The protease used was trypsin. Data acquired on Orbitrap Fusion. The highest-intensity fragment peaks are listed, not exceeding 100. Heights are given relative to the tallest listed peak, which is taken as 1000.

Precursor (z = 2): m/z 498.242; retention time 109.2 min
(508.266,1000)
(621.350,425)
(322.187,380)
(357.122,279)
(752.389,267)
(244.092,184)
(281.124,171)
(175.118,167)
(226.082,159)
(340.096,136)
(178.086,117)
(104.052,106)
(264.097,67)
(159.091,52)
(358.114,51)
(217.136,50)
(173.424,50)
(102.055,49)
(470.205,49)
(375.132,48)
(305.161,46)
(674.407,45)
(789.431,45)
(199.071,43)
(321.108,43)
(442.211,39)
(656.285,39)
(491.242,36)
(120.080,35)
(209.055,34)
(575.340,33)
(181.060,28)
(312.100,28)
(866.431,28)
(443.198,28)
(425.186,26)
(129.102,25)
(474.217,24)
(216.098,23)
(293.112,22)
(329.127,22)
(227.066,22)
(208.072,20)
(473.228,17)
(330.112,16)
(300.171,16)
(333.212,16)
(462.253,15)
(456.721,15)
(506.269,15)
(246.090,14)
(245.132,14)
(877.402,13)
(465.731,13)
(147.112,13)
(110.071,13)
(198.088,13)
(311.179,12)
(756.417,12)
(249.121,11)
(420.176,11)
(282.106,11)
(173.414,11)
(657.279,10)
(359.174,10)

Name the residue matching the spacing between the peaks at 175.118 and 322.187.
Observed 147.069, residue mass 147.068, matched to phenylalanine (F).

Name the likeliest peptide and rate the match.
{"ENMLWFR": "confident, 99%"}

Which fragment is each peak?
y3 at 508.266, y4 at 621.350, y2 at 322.187, b3-H2O at 357.122, y5 at 752.389, b2 at 244.092, y1 at 175.118, b2-H2O at 226.082, Imm-M at 104.052, Imm-W at 159.091, int(ML-CO) at 217.136, a1 at 102.055, b4-H2O at 470.205, b3 at 375.132, y2-NH3 at 305.161, b5-H2O at 656.285, y3-NH3 at 491.242, Imm-F at 120.080, y6 at 866.431, a2 at 216.098, b2-NH3 at 227.066, int(LW) at 300.171, int(NM) at 246.090, int(ML) at 245.132, y4++ at 311.179, int(NML) at 359.174

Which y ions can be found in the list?
y1, y2, y3, y4, y5 and y6.

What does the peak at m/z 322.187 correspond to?
Peak at m/z 322.187, assigned y2: the last 2 residues (FR), charge 1+.

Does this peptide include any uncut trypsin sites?
Missed cleavages: none.